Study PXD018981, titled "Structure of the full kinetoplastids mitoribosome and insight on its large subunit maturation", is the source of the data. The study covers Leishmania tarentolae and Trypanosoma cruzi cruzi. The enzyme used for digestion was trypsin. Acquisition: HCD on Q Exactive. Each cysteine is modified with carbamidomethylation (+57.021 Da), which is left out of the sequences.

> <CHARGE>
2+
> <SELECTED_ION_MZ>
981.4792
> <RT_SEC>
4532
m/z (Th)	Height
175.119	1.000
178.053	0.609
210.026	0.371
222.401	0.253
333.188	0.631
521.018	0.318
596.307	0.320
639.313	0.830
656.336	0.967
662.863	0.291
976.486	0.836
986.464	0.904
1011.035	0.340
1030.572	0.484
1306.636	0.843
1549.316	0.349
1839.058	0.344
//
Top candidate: SFVGSAVRGDCAVPPESAR (0.60)
Measured neutral mass: 1960.944 Da
Labelled peaks: y1 = 175.119; y3 = 333.188; y6-NH3 = 639.313; y6 = 656.336; b10 = 976.486; y9 = 986.464